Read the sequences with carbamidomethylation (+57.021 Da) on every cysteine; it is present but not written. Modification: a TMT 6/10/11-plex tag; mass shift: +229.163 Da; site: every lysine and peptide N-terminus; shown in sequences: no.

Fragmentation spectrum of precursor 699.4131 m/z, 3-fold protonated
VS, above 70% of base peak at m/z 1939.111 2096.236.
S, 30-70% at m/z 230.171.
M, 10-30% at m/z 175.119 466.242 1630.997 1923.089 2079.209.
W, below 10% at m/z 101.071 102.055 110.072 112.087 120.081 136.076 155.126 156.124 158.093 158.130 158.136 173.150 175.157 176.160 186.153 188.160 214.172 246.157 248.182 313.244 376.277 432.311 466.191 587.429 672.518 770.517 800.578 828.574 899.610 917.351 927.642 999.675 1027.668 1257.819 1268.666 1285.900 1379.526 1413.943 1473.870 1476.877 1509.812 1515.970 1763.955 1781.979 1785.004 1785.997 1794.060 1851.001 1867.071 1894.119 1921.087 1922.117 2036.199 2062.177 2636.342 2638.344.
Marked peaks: prec = 2096.236 | cleaved tag = 230.171 | b_8 = 1630.997 | y_3 = 466.242 | y_1 = 175.119 | b_3 = 828.574 | b_1 = 587.429 | b_5 = 1027.668 | b_10 = 1922.117 | b_4 = 899.610 | immonium R-17 = 112.087 | immonium Y = 136.076 | a_3 = 800.578 | a_10 = 1894.119 | y_10 = 1509.812 | a_2 = 672.518 | y_1-17 = 158.093 | y_8 = 1268.666 | b_9 = 1794.060 | b_7 = 1515.970 | a_5 = 999.675 | immonium Q = 101.071
Putative peptide: KLQAQMKDYQR (firm)
Modified residues: only the fixed ones; Elemental formula: C84[13C]12H161N22[15N]3O24S; Monoisotopic mass: 2095.2181 Da; Mass error: -0.3 ppm; Matched intensity: 52%; Cleavages seen: 8 of 10; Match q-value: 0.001; From protein: Myosin-10 (MYH10, P35580); Residues: 1649-1659; Species: Homo sapiens; Stretches of unproven order: L2-Q3, M6-K7

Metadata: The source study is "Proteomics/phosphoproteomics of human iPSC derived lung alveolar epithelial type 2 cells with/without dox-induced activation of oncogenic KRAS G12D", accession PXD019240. Organism of origin: Homo sapiens. Conditions of this sample: strain: iPSC line with NKX2-1 GFP and SFTPC tdTomato reporters; material: iPSC-derived alveolar epithelial type 2 cells; genotype: doxycycline-inducible KRAS G12D in AAVS1; extract: whole proteome; tmt mix: doxycycline vs vehicle. The sample was digested using trypsin. The experiment used Q Exactive HF-X as its mass spectrometer. Note that fragments of known charge are reported as if singly charged.